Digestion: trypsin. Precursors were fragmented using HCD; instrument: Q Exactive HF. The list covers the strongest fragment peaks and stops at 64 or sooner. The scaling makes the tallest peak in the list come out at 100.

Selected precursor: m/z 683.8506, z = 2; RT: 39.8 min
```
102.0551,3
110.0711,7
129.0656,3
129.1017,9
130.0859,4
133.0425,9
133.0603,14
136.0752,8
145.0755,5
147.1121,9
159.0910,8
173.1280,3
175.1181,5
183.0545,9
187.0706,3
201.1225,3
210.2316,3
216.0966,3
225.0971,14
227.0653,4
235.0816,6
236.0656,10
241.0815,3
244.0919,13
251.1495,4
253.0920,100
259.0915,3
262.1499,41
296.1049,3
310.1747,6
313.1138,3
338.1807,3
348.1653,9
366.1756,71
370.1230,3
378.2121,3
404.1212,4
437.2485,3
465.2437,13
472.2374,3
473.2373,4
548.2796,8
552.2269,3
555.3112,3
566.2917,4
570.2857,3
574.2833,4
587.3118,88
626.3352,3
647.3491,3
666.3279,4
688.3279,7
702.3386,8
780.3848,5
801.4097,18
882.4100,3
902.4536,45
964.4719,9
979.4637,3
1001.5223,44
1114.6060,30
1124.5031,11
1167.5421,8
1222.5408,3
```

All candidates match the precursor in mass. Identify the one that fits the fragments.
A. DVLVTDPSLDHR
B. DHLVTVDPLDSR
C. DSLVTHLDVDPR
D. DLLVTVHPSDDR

DHLVTVDPLDSR, option B.

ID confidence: very strong, 99%
Peak assignments: b2+ 253.0920 | y5+ 587.3118 | b3+ 366.1756 | y8+ 902.4536 | y9+ 1001.5223 | y2+ 262.1499 | y10+ 1114.6060 | y7+ 801.4097 | a2+ 225.0971 | b4+ 465.2437 | b3-H2O+ 348.1653 | b5-H2O+ 548.2796 | y6+ 702.3386 | immonium H 110.0711 | b2-H2O+ 235.0816 | b7+ 780.3848 | y1+ 175.1181 | y4-NH3+ 473.2373 | int HL 251.1495 | b5+ 566.2917 | int VT-CO 173.1280 | a4+ 437.2485 | a3+ 338.1807 | b6-H2O+ 647.3491 | int VT 201.1225 | y5-NH3+ 570.2857 | y11++ 626.3352